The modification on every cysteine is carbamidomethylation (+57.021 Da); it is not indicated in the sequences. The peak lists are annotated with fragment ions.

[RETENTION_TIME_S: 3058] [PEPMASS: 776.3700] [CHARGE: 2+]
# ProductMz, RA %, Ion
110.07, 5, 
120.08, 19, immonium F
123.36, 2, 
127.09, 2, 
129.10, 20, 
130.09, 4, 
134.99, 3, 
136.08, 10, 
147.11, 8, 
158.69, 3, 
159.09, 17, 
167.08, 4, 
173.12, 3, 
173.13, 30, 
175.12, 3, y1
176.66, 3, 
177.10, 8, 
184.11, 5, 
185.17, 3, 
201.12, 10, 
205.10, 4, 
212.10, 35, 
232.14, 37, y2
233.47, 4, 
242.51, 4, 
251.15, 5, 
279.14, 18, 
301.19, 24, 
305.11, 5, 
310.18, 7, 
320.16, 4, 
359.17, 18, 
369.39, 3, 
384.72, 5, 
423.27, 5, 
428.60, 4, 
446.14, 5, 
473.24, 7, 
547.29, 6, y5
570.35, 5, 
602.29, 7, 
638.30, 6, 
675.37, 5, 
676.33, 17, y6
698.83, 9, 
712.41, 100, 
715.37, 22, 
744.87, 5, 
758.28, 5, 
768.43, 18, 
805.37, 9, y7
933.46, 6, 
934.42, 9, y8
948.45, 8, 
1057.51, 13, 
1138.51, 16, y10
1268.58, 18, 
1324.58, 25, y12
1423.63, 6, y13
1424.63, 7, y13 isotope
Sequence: KVGEGFEEETVDGR, almost certain, 99%
Elemental formula: C65H102N18O26 | Calculated monoisotopic mass: 1550.7213 Da | Bonds covered: 9 of 13 | Protein match: Cellular retinoic acid-binding protein 1 (CRABP1, P29762) | Protein's organism: Homo sapiens | Measured neutral mass: 1550.725 Da

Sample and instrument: Species: Homo sapiens. Fragmentation used: HCD.